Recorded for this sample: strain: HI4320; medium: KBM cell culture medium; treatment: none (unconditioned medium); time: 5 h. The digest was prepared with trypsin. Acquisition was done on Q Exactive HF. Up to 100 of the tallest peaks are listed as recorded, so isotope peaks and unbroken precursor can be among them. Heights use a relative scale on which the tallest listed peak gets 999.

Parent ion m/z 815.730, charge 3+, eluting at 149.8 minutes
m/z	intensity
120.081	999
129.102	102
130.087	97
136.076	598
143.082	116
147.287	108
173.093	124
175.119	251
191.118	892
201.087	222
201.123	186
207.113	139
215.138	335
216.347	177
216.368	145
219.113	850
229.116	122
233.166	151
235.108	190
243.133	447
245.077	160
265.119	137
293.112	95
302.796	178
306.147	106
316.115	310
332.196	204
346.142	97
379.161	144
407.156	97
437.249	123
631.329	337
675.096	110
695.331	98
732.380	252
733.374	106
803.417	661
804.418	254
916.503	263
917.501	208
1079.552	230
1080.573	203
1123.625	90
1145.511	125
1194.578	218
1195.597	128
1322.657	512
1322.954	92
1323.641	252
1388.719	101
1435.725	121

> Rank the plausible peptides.
AFLEYAAEDLGADYIATGHYVR, secure, 99%

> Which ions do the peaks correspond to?
imm. F (120.08) | imm. Y (136.08) | internal-AA (143.08) | internal-AT (173.09) | y1 (175.12) | a2 (191.12) | internal-AE (201.09) | internal-DL-CO (201.12) | internal-YA-CO (207.11) | internal-LE-CO (215.14) | b2 (219.11) | internal-DL (229.12) | internal-YA (235.11) | internal-LE (243.13) | internal-ED (245.08) | internal-EY-CO (265.12) | internal-EY (293.11) | internal-AED (316.12) | b3 (332.20) | internal-GADY (407.16) | y3 (437.25) | y5 (631.33) | b6 (695.33) | y6 (732.38) | y7 (803.42) | y7 13C (804.42) | y8 (916.50) | y8 13C (917.50) | y9 (1079.55) | y10 (1194.58) | y12 (1322.66) | y13 (1435.73)

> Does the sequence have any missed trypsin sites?
None were missed.

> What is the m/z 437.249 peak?
The signal at m/z 437.249 corresponds to y3, namely the last 3 residues (YVR), charge 1+.

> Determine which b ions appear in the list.
b2, b3 and b6.